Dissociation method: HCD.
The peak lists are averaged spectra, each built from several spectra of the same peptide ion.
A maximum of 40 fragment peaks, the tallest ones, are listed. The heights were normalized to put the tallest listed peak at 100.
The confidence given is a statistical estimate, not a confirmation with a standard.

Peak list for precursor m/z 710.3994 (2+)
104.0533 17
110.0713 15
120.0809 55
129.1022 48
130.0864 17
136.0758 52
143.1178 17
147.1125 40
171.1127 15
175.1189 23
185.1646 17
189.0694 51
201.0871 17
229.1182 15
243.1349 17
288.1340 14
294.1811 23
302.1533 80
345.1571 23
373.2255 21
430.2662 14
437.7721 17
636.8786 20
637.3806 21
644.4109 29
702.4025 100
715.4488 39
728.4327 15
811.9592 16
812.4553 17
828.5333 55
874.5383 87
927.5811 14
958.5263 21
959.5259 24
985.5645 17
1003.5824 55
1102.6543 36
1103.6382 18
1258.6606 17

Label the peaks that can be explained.
874.5383 is y7, 120.0809 is immonium F, 1003.5824 is y8, 129.1022 is y1-18, 147.1125 is y1, 1102.6543 is y9, 294.1811 is y2, 637.3806 is y11^2 M+1, 636.8786 is y11^2, 437.7721 is y7^2, 130.0864 is y1-17, 985.5645 is y8-18, 104.0533 is immonium M, 728.4327 is int PLKELF

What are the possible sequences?
M[Oxidation]GLVEPLKELFK - 0.99

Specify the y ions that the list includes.
y1, y2, y7, y8, y9 and y11.

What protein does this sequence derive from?
GMP synthase [glutamine-hydrolyzing] (guaA, P04079), residues 370 to 381.